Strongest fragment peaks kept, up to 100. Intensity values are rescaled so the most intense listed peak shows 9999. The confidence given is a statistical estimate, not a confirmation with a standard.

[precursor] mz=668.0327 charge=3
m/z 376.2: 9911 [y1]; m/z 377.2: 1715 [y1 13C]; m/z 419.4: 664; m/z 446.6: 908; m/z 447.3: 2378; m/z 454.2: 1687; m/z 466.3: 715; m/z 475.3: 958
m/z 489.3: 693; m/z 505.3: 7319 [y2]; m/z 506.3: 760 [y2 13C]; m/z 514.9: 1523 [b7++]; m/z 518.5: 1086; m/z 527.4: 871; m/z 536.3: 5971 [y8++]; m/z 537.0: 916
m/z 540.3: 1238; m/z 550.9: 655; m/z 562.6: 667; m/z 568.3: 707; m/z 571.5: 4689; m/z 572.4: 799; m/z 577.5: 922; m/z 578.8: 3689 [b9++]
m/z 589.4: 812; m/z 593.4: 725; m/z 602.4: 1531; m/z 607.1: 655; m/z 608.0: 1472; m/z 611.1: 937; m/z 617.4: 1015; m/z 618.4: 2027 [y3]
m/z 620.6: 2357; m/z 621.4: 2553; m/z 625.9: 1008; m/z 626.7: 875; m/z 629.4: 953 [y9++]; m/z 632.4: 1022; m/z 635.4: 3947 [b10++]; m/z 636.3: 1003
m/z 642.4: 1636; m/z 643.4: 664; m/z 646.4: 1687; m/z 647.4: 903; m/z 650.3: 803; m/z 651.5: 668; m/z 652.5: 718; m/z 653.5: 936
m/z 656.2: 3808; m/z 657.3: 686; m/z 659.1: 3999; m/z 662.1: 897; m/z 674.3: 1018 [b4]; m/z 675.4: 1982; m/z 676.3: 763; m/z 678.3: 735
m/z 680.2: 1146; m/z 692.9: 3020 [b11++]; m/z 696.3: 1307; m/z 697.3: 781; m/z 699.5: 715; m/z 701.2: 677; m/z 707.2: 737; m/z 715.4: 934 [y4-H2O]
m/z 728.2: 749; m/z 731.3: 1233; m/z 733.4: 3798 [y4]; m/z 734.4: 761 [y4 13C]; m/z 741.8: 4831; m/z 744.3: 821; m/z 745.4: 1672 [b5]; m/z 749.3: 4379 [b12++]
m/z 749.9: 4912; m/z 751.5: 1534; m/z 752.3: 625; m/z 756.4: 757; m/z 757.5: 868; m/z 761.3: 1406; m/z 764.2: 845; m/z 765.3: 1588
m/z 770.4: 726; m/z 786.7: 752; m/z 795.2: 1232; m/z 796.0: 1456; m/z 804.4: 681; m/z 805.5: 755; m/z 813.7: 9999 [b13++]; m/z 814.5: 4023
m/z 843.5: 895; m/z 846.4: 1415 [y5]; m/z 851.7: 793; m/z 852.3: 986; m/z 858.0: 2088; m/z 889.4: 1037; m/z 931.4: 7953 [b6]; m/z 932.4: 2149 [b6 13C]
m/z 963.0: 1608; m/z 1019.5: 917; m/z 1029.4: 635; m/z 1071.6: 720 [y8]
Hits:
1. [+229.1629]-LDSEAWPGALDIEK[+229.1629]: almost certain
PTMs: a TMT 6/10/11-plex tag on the N-terminus and a TMT 6/10/11-plex tag on K14 | Bonds covered: 9 of 13 | Protein: Protein WWC2 (WWC2, Q6AWC2) | Organism: Homo sapiens | Neutral mass: 2001.076 Da | Order not shown by the fragments: L1-E4, G8-A9

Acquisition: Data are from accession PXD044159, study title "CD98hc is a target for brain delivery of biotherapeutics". Source organism: Homo sapiens. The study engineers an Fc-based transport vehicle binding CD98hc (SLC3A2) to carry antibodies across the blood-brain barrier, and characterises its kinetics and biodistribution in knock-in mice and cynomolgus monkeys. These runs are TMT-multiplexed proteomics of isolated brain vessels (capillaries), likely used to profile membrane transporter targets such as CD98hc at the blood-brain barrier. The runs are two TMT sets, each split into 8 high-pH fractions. The sample was digested using trypsin. Fragmentation: CID; instrument: Orbitrap Fusion. Fragment masses are of low resolution, good to about 0.5 m/z.